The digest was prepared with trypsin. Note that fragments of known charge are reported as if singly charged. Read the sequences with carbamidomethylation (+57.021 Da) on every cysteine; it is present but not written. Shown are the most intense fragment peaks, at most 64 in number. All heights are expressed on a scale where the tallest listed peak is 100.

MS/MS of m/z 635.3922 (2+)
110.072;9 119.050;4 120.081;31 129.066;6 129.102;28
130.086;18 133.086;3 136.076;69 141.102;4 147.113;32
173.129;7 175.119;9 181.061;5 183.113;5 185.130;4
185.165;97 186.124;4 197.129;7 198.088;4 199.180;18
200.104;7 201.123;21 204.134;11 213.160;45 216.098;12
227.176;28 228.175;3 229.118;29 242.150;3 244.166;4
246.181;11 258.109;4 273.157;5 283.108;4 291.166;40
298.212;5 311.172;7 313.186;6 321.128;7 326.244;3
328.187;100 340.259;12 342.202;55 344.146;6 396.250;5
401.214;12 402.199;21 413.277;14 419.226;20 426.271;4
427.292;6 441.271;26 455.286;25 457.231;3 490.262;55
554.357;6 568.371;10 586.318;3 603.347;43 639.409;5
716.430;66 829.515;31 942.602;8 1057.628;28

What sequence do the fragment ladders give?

The precursor is at m/z 635.3922, its charge is 2+, and its neutral mass is 1268.770 Da.

y series, reading in from the C-terminus, initial value water plus a proton (19.018):
y1 147.113: +128.095 = K
y2 204.134: +57.021 = G
y3 291.166: +87.032 = S
y4 419.226: +128.060 = Q
y5 490.262: +71.036 = A
y6 603.347: +113.085 = L/I
y7 716.430: +113.083 = L/I
y8 829.515: +113.085 = L/I
y9 942.602: +113.087 = L/I
y10 1057.628: +115.026 = D
From the last y ion to the intact peptide (MH+): 212.15 = tentatively L/I + V, order unknown

Here is the b series, read from the N-terminus and starting from a proton (1.007):
b2 213.160: +212.153 = tentatively L/I + V, order unknown
b3 328.187: +115.027 = D
b4 441.271: +113.084 = L/I
b5 554.357: +113.086 = L/I

These steps get as far as [212.153 Da]DLLLLAQSGK, leaving the gaps open. Each L may be isoleucine.

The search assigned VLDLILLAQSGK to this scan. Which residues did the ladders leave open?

VL accounts for the 212.153 gap (calc. 212.152).
Peptide mass: 1268.770 Da (calculated).

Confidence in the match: confident
Fragment ions: y1-18 129.10 | y1-17 130.09 | y1 147.11 | internal-LA 185.13 | a2 185.17 | y2-18 186.12 | internal-QS-18 198.09 | internal-LI-28 199.18 | internal-AQ 200.10 | internal-LD-28 201.12 | y2 204.13 | b2 213.16 | internal-QS 216.10 | internal-LI 227.18 | internal-LD 229.12 | y3-18 273.16 | y3 291.17 | internal-LLA 298.21 | internal-LAQ 313.19 | b3 328.19 | internal-LIL 340.26 | internal-LDL 342.20 | y4-18 401.21 | y4-17 402.20 | a4 413.28 | y4 419.23 | internal-LLAQ 426.27 | b4 441.27 | internal-LDLI 455.29 | y5 490.26 | b5 554.36 | y6-17 586.32 | y6 603.35 | y7 716.43 | y8 829.52 | y9 942.60 | y10 1057.63